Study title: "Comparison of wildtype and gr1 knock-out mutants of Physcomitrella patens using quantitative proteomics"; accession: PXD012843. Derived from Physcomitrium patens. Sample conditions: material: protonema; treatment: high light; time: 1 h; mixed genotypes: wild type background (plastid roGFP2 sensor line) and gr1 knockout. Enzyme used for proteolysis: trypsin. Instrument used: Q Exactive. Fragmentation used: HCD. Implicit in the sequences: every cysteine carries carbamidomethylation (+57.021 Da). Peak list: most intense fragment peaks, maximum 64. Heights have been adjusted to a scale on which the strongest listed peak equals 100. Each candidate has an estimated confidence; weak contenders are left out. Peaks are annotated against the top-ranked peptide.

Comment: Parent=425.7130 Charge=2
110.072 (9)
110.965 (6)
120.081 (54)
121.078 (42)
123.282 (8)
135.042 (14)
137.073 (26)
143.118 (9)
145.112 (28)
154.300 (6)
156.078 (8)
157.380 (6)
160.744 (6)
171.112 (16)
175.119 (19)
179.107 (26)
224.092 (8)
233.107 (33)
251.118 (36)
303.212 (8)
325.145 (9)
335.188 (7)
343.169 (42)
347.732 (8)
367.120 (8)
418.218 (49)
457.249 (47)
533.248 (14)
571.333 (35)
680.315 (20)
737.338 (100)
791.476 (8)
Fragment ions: [(175.119, "y1 +R"), (418.218, "y3 +GW"), (533.248, "y4 +D"), (680.315, "y5 +F"), (737.338, "y6 +G"), (171.112, "b2 +IG"), (143.118, "a2"), (120.081, "imm F")]
Proposed peptide: IGFDGWR [99%]
Mods: none
Molecular formula: C40H55N11O10
Monoisotopic mass: 849.4133 Da
Precursor error: -2.2 ppm
Matched intensity: 39%
Precursor neutral mass: 849.411 Da
Residues whose order the peaks leave open: G5-W6